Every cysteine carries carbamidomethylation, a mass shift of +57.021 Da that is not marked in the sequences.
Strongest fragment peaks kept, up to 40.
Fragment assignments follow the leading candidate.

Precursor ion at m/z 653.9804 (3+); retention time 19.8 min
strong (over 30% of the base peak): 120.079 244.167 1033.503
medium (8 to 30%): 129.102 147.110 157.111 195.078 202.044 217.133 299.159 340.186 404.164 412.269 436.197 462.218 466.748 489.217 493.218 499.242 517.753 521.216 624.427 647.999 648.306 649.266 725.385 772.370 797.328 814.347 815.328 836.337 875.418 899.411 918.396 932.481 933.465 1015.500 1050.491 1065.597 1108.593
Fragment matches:
1033.503 → y9+
244.167 → y2+
120.079 → imm(F)
648.306 → precursor-NH3+++
1015.500 → y9-H2O+
797.328 → b8-NH3+
521.216 → b6-H2O+
649.266 → b7-H2O+
814.347 → b8+
129.102 → y1-H2O+
147.110 → y1+
Top candidate: EGSGHAQFITGTDRMQPK (0.60) / another sequence or form (0.40)

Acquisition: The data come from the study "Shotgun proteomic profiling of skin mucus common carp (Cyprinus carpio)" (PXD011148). The biological material was derived from Cyprinus carpio. Sample details: material: skin mucus; treatment: non-exposed control; group: non-exposed control. Proteolytic enzyme: trypsin. Data were collected on TripleTOF 5600.